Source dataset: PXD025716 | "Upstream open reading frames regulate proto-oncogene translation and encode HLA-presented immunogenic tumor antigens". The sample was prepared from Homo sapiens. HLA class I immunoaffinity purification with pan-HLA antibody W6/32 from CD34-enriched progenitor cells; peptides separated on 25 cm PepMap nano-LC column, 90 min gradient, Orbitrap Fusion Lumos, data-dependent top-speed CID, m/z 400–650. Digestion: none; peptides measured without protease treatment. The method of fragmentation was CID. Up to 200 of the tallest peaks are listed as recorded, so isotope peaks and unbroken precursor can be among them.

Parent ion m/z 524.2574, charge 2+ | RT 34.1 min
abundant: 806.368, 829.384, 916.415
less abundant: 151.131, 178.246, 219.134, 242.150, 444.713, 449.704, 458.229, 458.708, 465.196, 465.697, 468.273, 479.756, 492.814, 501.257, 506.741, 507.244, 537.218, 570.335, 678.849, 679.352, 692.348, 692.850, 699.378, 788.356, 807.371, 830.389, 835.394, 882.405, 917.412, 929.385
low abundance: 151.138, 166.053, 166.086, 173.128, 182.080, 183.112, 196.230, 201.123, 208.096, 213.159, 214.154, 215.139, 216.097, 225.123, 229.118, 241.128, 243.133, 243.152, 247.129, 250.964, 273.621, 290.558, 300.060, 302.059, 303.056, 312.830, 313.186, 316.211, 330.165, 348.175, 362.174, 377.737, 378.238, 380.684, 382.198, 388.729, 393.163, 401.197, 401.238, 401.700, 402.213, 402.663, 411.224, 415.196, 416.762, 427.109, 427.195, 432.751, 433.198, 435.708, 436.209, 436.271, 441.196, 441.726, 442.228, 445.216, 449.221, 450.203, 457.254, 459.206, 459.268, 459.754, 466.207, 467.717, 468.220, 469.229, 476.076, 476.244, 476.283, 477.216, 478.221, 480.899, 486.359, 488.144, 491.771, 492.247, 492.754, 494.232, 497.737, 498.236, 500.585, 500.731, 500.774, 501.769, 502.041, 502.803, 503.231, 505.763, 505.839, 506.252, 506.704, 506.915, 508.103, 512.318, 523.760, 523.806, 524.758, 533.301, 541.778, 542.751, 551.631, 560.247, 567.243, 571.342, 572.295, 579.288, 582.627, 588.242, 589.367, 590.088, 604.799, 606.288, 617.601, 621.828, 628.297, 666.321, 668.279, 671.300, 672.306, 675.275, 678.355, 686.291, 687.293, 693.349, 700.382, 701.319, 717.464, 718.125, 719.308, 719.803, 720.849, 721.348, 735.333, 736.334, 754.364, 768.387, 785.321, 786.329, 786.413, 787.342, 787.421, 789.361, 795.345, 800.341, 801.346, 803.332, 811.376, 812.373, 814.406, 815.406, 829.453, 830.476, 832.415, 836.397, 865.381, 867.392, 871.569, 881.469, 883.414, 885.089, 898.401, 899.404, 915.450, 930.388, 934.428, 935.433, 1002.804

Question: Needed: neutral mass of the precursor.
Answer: In daltons, 1046.500, from (m/z − 1.00728) × 2.

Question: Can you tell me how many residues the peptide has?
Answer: 9 residues.

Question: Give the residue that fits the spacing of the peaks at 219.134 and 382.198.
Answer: Difference 163.064, in line with tyrosine (Y) (residue mass 163.063).

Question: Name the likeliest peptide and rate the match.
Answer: IQAEHSYSL
Confidence in the match: 99%

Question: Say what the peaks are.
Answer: y2-H2O (201.123), a2 (214.154), y2 (219.134), b2-NH3 (225.123), b2 (242.150), b2 isotope (243.152), b3 (313.186), y3 (382.198), b7++ (415.196), b4 (442.228), b8-H2O++ (449.704), b8-H2O++ isotope (450.203), b8++ (458.708), b8++ isotope (459.206), int QAEH (466.207), y8++ (467.717), y8++ isotope (468.220), b5 (579.288), y5 (606.288), b6 (666.321), y6 (735.333), y6 isotope (736.334), y7-H2O (788.356), y7-H2O isotope (789.361), y7 (806.368), y7 isotope (807.371), b7-H2O (811.376), b7-H2O isotope (812.373), b7 (829.384), b7 isotope (830.389), b8-H2O (898.401), b8-H2O isotope (899.404), b8 (916.415), b8 isotope (917.412), y8 (934.428), y8 isotope (935.433)
Likely also present: TRAQIEDTL (2+), giving y3 (348.175), b4 (457.254), y4 (477.216), b5 (570.335), b6 (699.378), b7 (814.406), b8 (915.450)